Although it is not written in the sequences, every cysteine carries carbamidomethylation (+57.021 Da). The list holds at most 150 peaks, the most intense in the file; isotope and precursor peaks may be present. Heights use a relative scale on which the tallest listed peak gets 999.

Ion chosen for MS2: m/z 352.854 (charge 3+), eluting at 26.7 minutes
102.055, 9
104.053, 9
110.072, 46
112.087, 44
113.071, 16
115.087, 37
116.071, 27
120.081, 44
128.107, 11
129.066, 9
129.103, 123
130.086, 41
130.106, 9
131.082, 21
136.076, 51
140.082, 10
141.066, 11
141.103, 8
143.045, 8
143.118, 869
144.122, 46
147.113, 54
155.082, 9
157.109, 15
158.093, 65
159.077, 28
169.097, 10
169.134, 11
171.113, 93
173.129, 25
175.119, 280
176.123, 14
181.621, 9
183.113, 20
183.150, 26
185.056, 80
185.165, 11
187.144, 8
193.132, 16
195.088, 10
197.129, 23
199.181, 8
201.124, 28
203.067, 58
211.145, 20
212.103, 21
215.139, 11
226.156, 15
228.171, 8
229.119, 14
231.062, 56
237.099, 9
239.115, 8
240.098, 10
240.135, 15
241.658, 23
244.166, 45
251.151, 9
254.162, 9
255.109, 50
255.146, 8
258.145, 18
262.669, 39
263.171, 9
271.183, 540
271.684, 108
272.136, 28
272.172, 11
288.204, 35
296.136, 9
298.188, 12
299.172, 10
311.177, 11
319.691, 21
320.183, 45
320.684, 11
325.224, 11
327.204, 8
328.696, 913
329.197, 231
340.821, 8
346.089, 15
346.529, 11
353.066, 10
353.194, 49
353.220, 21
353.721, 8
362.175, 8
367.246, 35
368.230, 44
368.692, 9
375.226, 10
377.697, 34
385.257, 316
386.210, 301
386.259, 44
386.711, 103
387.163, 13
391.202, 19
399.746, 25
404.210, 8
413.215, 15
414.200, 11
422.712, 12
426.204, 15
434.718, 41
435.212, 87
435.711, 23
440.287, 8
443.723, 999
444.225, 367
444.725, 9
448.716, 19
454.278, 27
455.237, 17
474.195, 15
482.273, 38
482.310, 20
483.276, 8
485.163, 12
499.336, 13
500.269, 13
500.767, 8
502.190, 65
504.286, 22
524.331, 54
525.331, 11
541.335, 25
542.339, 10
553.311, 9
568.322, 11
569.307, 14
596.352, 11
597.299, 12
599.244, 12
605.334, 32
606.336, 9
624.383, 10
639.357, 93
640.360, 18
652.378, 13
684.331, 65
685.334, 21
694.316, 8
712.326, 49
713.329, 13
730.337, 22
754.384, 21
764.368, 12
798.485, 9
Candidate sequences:
  GLDDDRPLR	very high, 99%
Mods: none
Molecular formula: C43H73N15O16
Theoretical neutral mass: 1055.5360 Da
Matched intensity: 77%
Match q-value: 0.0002
Source protein: Eukaryotic translation initiation factor 3 subunit A (EIF3A, A0A061IEX0)
Observed mass: 1055.540 Da
Residues the ladder does not order: none
Peak labels:
- y1+ +R, 175.119
- y2+ +L, 288.204
- y3+ +P, 385.257
- y3++, 193.132
- y4++ +R, 271.183
- y5++ +D, 328.696
- y6++ +D, 386.210
- y7++ +D, 443.723
- y8++ +L, 500.269
- b2+ +GL, 171.113
- y1-H2O+, 157.109
- y1-NH3+, 158.093
- y3-H2O+, 367.246
- y3-NH3+, 368.230
- y4-NH3+, 524.331
- y4-NH3++, 262.669
- y5-NH3+, 639.357
- y5-H2O++, 319.691
- y5-NH3++, 320.183
- y6-NH3+, 754.384
- y6-NH3++, 377.697
- y7-H2O++, 434.718
- y7-NH3++, 435.212
- a2+, 143.118
- a3+, 258.145
- int PL-CO, 183.150
- int LD-CO, 201.124
- int DD-CO, 203.067
- int PL, 211.145
- int LD, 229.119
- int DD, 231.062
- int RP, 254.162
- int DR, 272.136
- int DDD, 346.089
- int DDR, 387.163
- int DRPL, 482.273
- int DDDR, 502.190
- imm. R-NH3, 112.087
- a2+ isotope, 144.122
- y1+ isotope, 176.123
- y4-NH3++ isotope, 263.171
- y4++ isotope, 271.684
- y5-NH3++ isotope, 320.684
- y5++ isotope, 329.197
- y3+ isotope, 386.259
- y6++ isotope, 386.711
- y7-NH3++ isotope, 435.711
- y7++ isotope, 444.225
- y7++ 2nd isotope, 444.725
- int DRPL isotope, 483.276
- y8++ isotope, 500.767
- y4-NH3+ isotope, 525.331
- y5-NH3+ isotope, 640.360

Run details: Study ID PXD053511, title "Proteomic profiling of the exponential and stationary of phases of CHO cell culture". The sample was prepared from Cricetulus griseus. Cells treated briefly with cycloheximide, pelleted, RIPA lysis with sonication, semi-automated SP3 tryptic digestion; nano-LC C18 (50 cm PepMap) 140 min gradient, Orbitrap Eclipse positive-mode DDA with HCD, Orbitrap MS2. Proteins were cut into peptides with trypsin. Spectra from Orbitrap Eclipse, fragmentation method HCD.